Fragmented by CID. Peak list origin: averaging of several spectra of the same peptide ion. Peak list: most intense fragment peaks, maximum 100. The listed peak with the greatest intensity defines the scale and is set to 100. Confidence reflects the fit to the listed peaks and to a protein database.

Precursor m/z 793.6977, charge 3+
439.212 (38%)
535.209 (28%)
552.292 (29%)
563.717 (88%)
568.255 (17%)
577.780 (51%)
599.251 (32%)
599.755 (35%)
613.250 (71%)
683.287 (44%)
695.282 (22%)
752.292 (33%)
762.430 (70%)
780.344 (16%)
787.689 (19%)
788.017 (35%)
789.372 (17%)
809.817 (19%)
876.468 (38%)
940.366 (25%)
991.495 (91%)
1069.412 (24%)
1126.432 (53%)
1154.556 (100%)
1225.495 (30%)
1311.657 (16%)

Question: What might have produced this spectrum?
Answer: WMHLDPC(+57.02)EGVYDNPLLYEK [near certain]

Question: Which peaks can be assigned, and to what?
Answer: 439.21 (y3 +YEK) | 552.29 (y4 +L) | 762.43 (y6 +PL) | 876.47 (y7 +N) | 991.50 (y8 +D) | 1154.56 (y9 +Y) | 577.78 (y9 2+) | 568.26 (b4) | 683.29 (b5 +D) | 780.34 (b6 +P) | 940.37 (b7 +C(+57.02)) | 1069.41 (b8 +E) | 535.21 (b8 2+) | 1126.43 (b9 +G) | 563.72 (b9 2+) | 1225.50 (b10 +V) | 613.25 (b10 2+) | 752.29 (b12 2+ +YD) | 787.69 (precursor-H2O 3+) | 788.02 (precursor-NH3 3+)

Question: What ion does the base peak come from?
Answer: m/z 1154.556 is identified as y9, representing the last 9 residues (YDNPLLYEK), charge 1+.